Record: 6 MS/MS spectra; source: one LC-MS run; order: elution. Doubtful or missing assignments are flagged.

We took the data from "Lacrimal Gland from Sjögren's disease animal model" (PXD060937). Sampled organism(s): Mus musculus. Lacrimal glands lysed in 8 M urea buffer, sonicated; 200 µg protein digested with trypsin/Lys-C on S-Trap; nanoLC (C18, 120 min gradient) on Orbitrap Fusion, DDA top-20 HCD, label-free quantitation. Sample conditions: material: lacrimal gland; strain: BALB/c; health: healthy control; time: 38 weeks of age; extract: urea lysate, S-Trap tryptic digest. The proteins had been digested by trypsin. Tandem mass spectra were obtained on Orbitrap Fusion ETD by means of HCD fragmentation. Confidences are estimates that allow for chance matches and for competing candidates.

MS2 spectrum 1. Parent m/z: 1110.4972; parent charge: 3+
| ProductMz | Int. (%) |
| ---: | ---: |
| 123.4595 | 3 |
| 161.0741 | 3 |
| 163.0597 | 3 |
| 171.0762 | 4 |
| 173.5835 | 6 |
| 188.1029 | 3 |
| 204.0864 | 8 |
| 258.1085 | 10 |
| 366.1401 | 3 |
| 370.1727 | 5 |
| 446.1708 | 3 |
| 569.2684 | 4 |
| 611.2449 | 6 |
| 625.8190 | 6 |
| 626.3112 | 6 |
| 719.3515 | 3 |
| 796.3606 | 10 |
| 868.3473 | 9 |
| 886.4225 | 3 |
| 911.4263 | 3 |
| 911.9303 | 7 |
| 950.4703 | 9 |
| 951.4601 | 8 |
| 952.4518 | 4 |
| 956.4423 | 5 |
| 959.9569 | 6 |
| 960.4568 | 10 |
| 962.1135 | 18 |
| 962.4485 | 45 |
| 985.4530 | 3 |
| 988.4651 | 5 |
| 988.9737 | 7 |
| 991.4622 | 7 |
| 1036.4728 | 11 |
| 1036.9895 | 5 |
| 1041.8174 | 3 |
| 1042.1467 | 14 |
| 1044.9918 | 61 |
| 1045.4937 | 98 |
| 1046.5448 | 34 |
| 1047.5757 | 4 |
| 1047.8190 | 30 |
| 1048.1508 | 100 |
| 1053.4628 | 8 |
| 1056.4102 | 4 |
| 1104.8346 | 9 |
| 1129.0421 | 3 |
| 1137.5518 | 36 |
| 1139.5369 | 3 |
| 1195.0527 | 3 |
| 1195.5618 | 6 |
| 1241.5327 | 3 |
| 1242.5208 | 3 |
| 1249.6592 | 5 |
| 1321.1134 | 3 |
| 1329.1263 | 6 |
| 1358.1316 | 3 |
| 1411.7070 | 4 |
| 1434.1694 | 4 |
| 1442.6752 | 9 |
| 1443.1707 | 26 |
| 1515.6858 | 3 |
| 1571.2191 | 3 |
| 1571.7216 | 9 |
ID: no confident match
Neutral mass: 3328.470 Da

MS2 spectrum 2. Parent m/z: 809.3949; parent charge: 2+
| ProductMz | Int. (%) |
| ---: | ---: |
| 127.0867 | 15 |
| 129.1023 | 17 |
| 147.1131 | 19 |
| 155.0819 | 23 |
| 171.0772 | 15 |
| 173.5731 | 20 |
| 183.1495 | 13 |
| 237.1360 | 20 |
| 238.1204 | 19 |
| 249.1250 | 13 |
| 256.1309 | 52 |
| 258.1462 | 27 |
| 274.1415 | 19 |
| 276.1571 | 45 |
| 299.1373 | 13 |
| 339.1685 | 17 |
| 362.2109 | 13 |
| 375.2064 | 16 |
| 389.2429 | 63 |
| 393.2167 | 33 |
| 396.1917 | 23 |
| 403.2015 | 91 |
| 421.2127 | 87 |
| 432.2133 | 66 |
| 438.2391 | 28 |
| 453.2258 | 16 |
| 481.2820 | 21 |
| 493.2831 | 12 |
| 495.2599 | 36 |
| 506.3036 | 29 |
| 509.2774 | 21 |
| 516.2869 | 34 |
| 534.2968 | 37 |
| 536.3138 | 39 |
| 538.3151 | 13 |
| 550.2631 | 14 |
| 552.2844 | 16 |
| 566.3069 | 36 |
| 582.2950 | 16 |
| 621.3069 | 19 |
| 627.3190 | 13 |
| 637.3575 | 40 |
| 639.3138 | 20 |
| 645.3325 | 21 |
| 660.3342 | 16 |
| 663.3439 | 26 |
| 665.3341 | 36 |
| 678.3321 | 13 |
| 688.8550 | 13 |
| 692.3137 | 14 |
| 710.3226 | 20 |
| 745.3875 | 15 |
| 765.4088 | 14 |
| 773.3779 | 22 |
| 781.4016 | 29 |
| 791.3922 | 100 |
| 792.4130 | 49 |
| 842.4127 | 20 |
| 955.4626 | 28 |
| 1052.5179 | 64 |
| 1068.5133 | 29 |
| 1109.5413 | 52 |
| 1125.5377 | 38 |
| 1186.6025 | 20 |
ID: GP[+15.9949]AGPIGPP[+15.9949]GPAGQP[+15.9949]GDK
Assignment confidence: 35%
Neutral mass: 1616.775 Da
Fragment matches: y(1)-H2O (129.1023) | y(1) (147.1131) | b(2) (171.0772) | b(4) (299.1373) | int P[+15.9949]AGP (339.1685) | b(5) (396.1917) | y(4) (432.2133) | a(6) (481.2820) | b(6) (509.2774) | b(7) (566.3069) | b(8)-H2O (645.3325) | y(14)(2+) (660.3342) | b(8) (663.3439) | y(15)(2+) (688.8550) | y(9) (842.4127) | y(10) (955.4626) | y(11) (1052.5179) | y(12) (1109.5413) | b(14) (1186.6025)

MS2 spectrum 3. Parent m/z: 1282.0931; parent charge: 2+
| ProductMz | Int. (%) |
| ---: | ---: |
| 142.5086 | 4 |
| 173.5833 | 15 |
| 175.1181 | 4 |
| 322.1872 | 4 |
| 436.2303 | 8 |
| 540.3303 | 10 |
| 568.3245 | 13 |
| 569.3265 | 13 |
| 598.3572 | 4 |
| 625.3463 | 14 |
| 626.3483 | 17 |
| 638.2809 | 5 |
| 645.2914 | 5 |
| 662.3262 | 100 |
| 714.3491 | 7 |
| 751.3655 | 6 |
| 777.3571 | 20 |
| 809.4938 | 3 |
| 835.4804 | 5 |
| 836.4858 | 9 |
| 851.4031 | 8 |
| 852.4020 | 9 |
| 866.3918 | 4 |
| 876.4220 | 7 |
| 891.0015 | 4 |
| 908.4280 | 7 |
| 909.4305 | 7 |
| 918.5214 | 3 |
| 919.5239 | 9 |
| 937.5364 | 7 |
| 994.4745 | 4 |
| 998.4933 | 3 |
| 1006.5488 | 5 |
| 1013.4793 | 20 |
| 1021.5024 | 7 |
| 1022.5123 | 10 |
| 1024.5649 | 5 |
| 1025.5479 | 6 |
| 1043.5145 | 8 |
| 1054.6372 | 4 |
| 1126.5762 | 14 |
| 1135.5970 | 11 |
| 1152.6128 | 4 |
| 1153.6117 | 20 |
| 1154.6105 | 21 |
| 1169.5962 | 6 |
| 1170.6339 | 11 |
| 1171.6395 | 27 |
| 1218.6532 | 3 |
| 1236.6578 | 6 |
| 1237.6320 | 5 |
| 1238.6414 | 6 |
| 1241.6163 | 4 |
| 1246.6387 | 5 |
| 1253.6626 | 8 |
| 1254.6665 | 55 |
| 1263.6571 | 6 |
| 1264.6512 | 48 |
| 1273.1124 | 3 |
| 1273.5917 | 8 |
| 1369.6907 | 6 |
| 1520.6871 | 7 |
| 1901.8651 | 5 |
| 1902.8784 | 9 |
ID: GTFASLSELHC[+47.9847]DKLHVDPENFR
Assignment confidence: 90%
Molecular formula: C110H167N31O38S; Calculated mass: 2562.1809 Da; Share of listed intensity explained: 43%; Neutral mass: 2562.172 Da
Fragment matches: y(1) (175.1181) | y(2) (322.1872) | y(3) (436.2303) | y(5)-NH3 (645.2914) | y(5) (662.3262) | y(6) (777.3571) | y(7) (876.4220) | y(8) (1013.4793) | b(10) (1043.5145) | y(9) (1126.5762) | y(10)-H2O (1236.6578) | y(10)-NH3 (1237.6320) | y(10)-NH3 iso1 (1238.6414) | y(10) (1254.6665) | parent-H2O(2+) (1273.1124) | parent-NH3(2+) (1273.5917) | y(11) (1369.6907) | y(12) (1520.6871) | b(17) (1901.8651) | b(17) iso1 (1902.8784)

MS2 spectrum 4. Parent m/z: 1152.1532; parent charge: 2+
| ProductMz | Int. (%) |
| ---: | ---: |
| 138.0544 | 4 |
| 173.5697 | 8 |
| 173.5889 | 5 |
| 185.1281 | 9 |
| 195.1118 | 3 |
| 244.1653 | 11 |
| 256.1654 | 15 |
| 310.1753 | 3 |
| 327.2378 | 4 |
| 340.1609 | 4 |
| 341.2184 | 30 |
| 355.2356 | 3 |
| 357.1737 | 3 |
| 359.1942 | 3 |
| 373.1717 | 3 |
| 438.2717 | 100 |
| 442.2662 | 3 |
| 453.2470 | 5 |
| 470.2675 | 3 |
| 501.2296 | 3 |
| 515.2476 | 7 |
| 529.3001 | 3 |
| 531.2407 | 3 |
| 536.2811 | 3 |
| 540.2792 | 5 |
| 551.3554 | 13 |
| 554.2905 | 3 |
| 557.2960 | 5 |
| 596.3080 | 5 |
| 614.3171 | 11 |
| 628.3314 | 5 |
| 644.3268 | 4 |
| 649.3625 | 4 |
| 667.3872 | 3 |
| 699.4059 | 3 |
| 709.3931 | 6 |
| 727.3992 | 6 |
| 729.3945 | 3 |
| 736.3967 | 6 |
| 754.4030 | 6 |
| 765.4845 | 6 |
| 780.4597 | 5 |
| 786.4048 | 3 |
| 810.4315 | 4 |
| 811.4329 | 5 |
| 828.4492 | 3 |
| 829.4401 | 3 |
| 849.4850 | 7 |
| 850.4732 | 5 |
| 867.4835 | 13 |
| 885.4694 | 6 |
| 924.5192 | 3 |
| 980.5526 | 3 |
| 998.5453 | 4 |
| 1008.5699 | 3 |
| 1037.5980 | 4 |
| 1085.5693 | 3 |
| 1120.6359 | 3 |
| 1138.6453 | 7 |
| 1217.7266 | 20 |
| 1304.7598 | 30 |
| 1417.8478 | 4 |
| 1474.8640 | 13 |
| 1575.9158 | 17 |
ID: ALVGAVHVLHASRAPPRGPELR
Assignment confidence: 20%
Close rivals: LGGLPIIANMINKTDPHIKEK picked at isotope +1 - 5%
Neutral mass: 2302.292 Da
Fragment matches, assuming the first: b(2) (185.1281) | b(4) (341.2184) | y(5)-NH3 (554.2905) | b(20)(2+) (1008.5699)

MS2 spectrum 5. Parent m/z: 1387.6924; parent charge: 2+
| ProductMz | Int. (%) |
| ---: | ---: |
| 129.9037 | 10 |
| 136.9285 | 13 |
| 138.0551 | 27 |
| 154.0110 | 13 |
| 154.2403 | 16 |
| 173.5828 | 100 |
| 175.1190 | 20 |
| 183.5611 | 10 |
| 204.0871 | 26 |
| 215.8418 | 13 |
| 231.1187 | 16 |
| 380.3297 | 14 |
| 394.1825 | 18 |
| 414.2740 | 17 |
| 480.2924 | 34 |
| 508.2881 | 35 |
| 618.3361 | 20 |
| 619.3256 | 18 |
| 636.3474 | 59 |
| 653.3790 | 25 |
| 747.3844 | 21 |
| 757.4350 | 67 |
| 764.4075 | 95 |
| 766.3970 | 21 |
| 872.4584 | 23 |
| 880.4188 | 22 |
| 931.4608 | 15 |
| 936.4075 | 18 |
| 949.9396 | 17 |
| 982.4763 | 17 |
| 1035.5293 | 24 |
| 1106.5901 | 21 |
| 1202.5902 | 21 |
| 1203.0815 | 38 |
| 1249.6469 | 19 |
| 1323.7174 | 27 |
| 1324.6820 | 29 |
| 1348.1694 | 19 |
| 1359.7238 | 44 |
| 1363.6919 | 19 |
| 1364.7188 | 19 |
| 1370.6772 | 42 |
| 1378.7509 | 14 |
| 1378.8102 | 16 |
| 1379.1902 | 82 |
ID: VTGLHQQPLC[+45.9877]TSVNTIYDNAVQGLR picked at isotope +1
Assignment confidence: 90%
Molecular formula: C118H193N35O38S2; Calculated mass: 2772.3687 Da; Share of listed intensity explained: 39%; From protein: Leucine-rich repeat-containing protein 59 (Lrrc59, Q922Q8); Neutral mass: 2773.370 Da (M+1 peak)
Fragment matches: y(1) (175.1190) | int HQQ (394.1825) | a(5) (480.2924) | b(5) (508.2881) | b(6)-H2O (618.3361) | b(6)-NH3 (619.3256) | b(6) (636.3474) | b(7)-NH3 (747.3844) | y(7) (757.4350) | b(7) (764.4075) | y(14)-H2O(2+) (766.3970) | y(8) (872.4584) | y(9) (1035.5293) | y(11) (1249.6469) | y(12) (1363.6919)

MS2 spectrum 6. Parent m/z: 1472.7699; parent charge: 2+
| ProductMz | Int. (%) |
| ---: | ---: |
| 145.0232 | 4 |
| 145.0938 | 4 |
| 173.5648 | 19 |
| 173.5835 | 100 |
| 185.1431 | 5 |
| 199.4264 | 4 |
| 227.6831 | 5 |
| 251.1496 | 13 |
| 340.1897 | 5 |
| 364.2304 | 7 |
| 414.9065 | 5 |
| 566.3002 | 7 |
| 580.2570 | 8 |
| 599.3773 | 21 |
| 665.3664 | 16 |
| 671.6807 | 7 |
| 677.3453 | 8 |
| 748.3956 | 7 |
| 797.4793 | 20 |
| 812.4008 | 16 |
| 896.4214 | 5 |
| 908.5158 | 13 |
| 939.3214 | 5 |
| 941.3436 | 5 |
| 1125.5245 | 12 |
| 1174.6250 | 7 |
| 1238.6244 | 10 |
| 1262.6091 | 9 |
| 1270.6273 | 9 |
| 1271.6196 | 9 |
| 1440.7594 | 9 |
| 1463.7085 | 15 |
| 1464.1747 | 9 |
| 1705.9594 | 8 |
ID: IHISDVM[+15.9949]PTDLPGLEDLGVQPTPLELK picked at isotope +1
Assignment confidence: 90%
Molecular formula: C131H215N31O43S; Calculated mass: 2942.5311 Da; Share of listed intensity explained: 36%; From protein: NADH dehydrogenase [ubiquinone] 1 alpha subcomplex subunit 9, mitochondrial (Ndufa9, Q9DC69); Neutral mass: 2943.525 Da (M+1 peak)
Fragment matches: b(2) (251.1496) | int PLE (340.1897) | b(3) (364.2304) | b(5) (566.3002) | y(5) (599.3773) | b(6) (665.3664) | y(7) (797.4793) | b(7) (812.4008) | y(8)-NH3 (908.5158) | b(10) (1125.5245) | b(11) (1238.6244) | y(16) (1705.9594)